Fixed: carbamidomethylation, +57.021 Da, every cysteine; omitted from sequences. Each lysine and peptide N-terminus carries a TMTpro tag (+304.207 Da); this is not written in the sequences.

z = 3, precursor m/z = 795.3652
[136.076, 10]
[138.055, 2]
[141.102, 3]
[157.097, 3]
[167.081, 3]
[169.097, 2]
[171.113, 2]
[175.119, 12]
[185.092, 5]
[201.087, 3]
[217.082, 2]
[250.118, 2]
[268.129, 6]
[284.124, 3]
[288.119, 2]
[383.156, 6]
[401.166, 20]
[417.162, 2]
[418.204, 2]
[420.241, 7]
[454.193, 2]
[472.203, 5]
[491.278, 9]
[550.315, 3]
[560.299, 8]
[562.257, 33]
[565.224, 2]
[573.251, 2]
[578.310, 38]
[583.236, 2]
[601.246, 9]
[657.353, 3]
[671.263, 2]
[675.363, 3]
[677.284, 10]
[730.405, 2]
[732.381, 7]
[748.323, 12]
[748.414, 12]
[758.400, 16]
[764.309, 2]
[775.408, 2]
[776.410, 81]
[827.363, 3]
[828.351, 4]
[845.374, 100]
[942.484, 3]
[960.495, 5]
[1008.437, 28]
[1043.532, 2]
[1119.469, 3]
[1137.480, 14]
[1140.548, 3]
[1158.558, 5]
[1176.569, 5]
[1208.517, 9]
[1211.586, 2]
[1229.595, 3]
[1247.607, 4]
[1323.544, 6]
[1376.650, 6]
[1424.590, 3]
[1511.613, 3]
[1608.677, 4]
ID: DASPTPSTDAEYPAN(+0.98)GSGADR
Match probability: 0.99
Competing matches: none
PTMs: deamidation on N15
Formula: C92[13C]7H151N25[15N]2O41
Calculated mass: 2383.0736 Da
Precursor error: +0.1 ppm
Cleavages seen: 17 of 20
Source protein: Cytoplasmic protein (Nck2, A6INR5)
Residues whose order the peaks leave open: G16-S17, G18-D20
Fragment assignments: 845.374: y9, 776.410: b5, 578.310: b3, 562.257: y6, 1008.437: y10, 401.166: int PSTD, 758.400: b5-H2O, 1137.480: y11, 748.323: y8, 175.119: y1, 748.414: a5, 677.284: y7, 136.076: imm Y, 1208.517: y12, 601.246: int PSTDAE, 491.278: b2, 560.299: b3-H2O, 420.241: b1, 1376.650: b11, 1323.544: y13, 472.203: int PSTDA, 960.495: b7, 1176.569: b9, 1158.558: b9-H2O, 185.092: int SP, 1608.677: y16, 1247.607: b10, 828.351: y9-NH3, 550.315: a3, 942.484: b7-H2O, 1229.595: b10-H2O, 167.081: int SP-H2O, 827.363: y9-H2O, 141.102: int PA-CO, 157.097: int SP-CO, 1119.469: y11-H2O, 1424.590: y14, 657.353: b4-H2O, 284.124: int PAN(+0.98), 1511.613: y15, 201.087: int AE, 675.363: b4, 418.204: y4, 1043.532: b8-H2O, 169.097: int PA, 288.119: int TDA, 217.082: int TD, 417.162: int TDAE

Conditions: Species: Rattus norvegicus. Sample conditions: material: hippocampus; time: aged (70 weeks old at start); tmt mix: ethanol gavage and water gavage rats; fraction: 23. Proteins were digested with trypsin. MS instrument: Q Exactive HF.